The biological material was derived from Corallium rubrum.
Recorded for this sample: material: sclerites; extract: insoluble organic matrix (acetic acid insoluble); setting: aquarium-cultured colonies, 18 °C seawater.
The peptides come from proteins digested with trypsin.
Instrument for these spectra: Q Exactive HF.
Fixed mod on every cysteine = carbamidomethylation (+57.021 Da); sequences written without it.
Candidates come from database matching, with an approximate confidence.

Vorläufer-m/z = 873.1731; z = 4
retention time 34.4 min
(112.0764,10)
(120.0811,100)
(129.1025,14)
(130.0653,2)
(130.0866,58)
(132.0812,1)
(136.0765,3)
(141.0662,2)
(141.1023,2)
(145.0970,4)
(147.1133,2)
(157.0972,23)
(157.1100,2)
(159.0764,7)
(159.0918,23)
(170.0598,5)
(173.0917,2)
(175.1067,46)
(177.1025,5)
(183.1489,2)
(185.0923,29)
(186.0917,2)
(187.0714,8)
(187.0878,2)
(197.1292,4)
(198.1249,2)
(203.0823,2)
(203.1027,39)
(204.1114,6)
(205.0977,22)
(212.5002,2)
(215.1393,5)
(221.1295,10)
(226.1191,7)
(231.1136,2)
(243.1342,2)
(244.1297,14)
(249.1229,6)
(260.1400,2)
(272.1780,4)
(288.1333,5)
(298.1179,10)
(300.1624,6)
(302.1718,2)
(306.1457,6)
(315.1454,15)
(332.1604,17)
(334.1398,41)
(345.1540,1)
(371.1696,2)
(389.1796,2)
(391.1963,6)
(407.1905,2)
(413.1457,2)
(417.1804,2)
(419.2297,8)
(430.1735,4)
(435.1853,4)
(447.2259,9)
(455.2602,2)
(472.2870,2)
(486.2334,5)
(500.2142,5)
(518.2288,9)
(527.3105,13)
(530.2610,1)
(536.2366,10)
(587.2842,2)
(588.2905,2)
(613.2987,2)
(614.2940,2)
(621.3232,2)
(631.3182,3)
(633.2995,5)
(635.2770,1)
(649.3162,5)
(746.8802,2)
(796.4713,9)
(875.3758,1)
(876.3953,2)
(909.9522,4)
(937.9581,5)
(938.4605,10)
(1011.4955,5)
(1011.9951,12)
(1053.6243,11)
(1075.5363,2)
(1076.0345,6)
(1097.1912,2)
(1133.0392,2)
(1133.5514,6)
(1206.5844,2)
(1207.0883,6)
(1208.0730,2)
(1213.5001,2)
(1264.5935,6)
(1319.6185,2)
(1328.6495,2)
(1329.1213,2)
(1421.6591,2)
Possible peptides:
  TTFGEIWQNFN[Deamidated]KFGPTEYCN[Deamidated]TRPVQPISR 0.65
  TTFGEIWQNFNKFGPTEYCN[Deamidated]TRPVQPISR picked at isotope +1 0.30
Either deamidation, or the instrument picked a heavier isotope.
Measured neutral mass: 3488.663 Da
Fragment assignments (first sequence):
Imm-F 120.0811
Imm-Y 136.0765
y1-H2O 157.1100
int GE-CO 159.0764
Imm-W 159.0918
a2 175.1067
int FG-CO 177.1025
b2-H2O 185.0923
int GE 187.0714
int PV 197.1292
int QP-CO 198.1249
b2 203.1027
int FG 205.0977
int EI-CO 215.1393
int TF-CO 221.1295
int QP 226.1191
int TF-H2O 231.1136
int EI 243.1342
int N[Deamidated]K 244.1297
int TF 249.1229
int TFG-H2O 288.1333
int TFG 306.1457
int WQ 315.1454
b3-H2O 332.1604
int FGE 334.1398
b4-H2O 389.1796
int FN[Deamidated]K 391.1963
b4 407.1905
int TFGE 435.1853
int FGEI 447.2259
y4-NH3 455.2602
y4 472.2870
int GEIW 486.2334
b5-H2O 518.2288
y9 2+ 527.3105
b5 536.2366
a6 621.3232
b6-H2O 631.3182
b6 649.3162
y7 796.4713
b15-NH3 2+ 876.3953
y15 2+ 909.9522
y16 2+ 938.4605
y17 2+ 1011.9951
y9 1053.6243
y18 2+ 1076.0345
y19 2+ 1133.5514
y20 2+ 1207.0883
y22-NH3 2+ 1319.6185
y11 1328.6495